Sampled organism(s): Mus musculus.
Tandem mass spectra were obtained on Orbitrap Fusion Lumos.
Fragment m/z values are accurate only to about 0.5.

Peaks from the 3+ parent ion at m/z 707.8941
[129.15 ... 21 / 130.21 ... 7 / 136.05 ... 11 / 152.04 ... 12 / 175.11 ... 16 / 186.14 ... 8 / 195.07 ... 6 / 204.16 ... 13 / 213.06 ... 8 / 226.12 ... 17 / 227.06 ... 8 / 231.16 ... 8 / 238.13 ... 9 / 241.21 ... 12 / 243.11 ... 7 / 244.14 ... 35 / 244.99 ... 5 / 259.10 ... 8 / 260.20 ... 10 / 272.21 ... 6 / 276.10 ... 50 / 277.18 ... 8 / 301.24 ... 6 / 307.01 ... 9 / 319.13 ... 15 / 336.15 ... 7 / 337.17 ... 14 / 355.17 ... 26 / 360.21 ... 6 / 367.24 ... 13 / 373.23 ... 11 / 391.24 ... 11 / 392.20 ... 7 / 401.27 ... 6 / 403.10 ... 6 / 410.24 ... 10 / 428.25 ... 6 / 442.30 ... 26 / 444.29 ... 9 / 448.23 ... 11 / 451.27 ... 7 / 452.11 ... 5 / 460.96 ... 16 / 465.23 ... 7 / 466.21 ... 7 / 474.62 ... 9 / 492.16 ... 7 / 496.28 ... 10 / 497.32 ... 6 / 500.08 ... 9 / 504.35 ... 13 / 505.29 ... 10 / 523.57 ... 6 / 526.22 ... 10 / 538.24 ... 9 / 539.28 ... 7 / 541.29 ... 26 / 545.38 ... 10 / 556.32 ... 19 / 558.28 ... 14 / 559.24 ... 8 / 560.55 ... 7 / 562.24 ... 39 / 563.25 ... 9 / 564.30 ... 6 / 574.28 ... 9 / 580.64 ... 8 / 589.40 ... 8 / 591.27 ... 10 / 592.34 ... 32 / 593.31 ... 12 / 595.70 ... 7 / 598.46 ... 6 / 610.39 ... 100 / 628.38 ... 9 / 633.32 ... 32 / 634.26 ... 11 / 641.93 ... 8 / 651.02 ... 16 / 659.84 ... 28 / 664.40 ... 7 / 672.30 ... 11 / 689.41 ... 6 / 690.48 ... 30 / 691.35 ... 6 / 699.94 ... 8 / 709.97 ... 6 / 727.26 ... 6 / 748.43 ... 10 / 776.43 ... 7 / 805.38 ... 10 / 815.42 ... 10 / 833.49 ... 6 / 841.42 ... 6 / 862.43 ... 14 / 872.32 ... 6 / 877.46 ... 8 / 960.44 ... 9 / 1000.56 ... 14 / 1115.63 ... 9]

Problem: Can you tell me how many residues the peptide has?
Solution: Residue count: 18.

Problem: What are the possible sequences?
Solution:
  EEENKS(+79.97)S(+79.97)S(+79.97)EGGDAGNDTR (almost certain, 98%)

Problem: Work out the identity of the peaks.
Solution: 175.11 [y1], 231.16 [a2], 259.10 [b2], 276.10 [y2], 360.21 [a3], 373.23 [y3-H2O], 391.24 [y3], 496.28 [y10^2+], 562.24 [y5], 563.25 [y5 iso1], 610.39 [b10-H3PO4^2+], 633.32 [y6], 634.26 [y6 iso1], 748.43 [y7], 805.38 [y8], 862.43 [y9]